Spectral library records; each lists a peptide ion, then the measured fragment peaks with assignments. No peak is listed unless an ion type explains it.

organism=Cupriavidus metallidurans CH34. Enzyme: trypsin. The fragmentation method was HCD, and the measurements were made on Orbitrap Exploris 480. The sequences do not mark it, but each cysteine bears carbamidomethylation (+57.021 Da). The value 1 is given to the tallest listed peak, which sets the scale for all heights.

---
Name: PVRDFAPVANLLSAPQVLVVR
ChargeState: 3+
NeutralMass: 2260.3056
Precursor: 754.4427
x: [169.135,175.118,197.128,226.117,392.211,405.764,441.742,477.265,534.284,590.825,686.364,810.518,881.565,953.528,968.585,1067.576,1081.667]
relInt: [0.204,0.186,0.119,0.152,0.442,0.148,0.262,0.418,0.482,0.240,0.483,1.000,0.240,0.235,0.940,0.384,0.566]
assignment: ["a2","y1","b2","b4-17^2+","b7^2+","y7^2+","b8^2+","b9^2+","b10^2+","b11^2+","b6","y7","y8","b9","y9","b10","y10"]
Conf.: 99%

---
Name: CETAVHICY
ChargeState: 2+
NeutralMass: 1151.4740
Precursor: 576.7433
x: [133.043,136.076,182.081,262.085,290.081,308.173,324.102,340.646,342.111,350.218,391.129,409.219,444.153,455.194,462.164,543.227,592.251,698.293,863.411]
relInt: [0.717,1.000,0.084,0.500,0.208,0.165,0.062,0.061,0.203,0.088,0.072,0.287,0.069,0.065,0.091,0.064,0.178,0.121,0.108]
assignment: ["a1","imm. Y","y1","a2","b2","int. AVH","y2-18","b6-18^2+","y2","int. VHI","b3","int. TAVH","b4-18","y3","b4","b5-18","y4","b6","y7"]
Conf.: 99%